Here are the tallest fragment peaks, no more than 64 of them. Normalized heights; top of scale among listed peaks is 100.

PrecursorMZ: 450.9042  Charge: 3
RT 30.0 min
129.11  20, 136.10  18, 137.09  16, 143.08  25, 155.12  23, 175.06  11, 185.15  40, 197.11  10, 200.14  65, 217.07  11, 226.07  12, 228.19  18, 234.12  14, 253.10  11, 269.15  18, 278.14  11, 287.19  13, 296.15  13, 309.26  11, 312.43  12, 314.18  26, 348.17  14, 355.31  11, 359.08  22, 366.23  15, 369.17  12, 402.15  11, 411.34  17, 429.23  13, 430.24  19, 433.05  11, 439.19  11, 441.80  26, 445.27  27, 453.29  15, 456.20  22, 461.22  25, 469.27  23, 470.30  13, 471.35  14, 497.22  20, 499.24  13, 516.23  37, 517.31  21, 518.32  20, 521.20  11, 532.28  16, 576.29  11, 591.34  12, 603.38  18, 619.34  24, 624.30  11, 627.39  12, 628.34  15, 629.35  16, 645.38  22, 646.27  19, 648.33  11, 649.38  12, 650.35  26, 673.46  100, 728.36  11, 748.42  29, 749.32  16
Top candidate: [Carbamidomethyl]-LREYEAALNSK, 65%; else LRE[Carbamidomethyl]YEAALNSK, 10%
These differ only in where the modification sits.
Measured neutral mass: 1349.691 Da
What each peak is (best match): y2 = 234.12, y3 = 348.17, y4 = 461.22, y5 = 532.28, y6 = 603.38, b3 = 456.20, b4 = 619.34, b5 = 748.42, y1-18 = 129.11, b2-18 = 309.26, imm Y = 136.10, b5 isotope = 749.32

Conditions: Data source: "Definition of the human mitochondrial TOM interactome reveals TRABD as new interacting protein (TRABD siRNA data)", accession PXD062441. Material from Homo sapiens was analysed. The sample: strain: HEK293 Flp-In T-REx; material: whole cell lysate; medium: SILAC DMEM high glucose with 10% dialyzed FBS; time: 72 h after siRNA transfection; silac mix: TRABD siRNA versus non-targeting siRNA. The peptides come from proteins digested with trypsin. Spectra from Orbitrap Ascend, fragmentation method HCD. Fragment tolerance: 0.5 m/z.